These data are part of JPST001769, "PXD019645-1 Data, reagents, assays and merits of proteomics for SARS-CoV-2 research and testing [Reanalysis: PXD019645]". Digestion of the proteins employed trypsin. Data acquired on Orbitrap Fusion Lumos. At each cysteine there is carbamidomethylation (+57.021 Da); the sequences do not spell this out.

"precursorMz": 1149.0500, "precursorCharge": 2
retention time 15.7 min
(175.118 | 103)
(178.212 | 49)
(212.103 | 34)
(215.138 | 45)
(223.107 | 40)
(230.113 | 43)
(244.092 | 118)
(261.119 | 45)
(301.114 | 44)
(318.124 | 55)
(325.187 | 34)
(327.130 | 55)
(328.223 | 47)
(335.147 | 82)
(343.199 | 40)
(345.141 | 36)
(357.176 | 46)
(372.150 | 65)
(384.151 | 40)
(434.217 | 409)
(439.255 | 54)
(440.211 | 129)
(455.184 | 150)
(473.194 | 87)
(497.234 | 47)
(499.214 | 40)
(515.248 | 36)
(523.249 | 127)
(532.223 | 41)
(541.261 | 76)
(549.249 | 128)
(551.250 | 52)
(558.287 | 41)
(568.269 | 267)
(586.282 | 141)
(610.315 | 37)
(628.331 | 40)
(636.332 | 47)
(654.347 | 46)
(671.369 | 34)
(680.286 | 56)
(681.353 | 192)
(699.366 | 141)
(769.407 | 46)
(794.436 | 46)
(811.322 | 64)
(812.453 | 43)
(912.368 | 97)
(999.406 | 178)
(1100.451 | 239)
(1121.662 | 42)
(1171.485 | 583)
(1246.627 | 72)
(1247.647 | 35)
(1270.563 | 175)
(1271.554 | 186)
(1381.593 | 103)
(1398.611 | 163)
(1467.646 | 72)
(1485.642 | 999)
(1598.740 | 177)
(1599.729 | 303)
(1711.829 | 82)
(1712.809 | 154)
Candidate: AGDQTLLISQVATSTMMDVCR
Probability: 99%
Could also be: none
PTMs: only the fixed ones | Calculated mass: 2296.0861 Da | Precursor mass error: -0.3 ppm | Cleavages seen: 18 of 20 | Observed mass: 2296.085 Da
Fragment ions: 1485.642 y13, 1171.485 y10, 434.217 y3, 568.269 b6-H2O, 1100.451 y9, 681.353 b7-H2O, 999.406 y8, 1598.740 y14, 1270.563 y11, 1398.611 y12, 455.184 b5-H2O, 586.282 b6, 699.366 b7, 549.249 y4, 244.092 b3, 175.118 y1, 1381.593 y12-NH3, 912.368 y7, 473.194 b5, 1711.829 y15, 335.147 y2, 1467.646 y13-H2O, 372.150 b4, 811.322 y6, 680.286 y5, 327.130 int(DQT-H2O), 318.124 y2-NH3, 328.223 int(TLL), 794.436 b8-H2O, 215.138 int(TL), 301.114 int(GDQ), 230.113 int(QT), 812.453 b8, 558.287 a6, 532.223 y4-NH3, 343.199 int(QTL), 345.141 int(DQT), 671.369 a7, 325.187 int(QTL-H2O), 212.103 int(QT-H2O)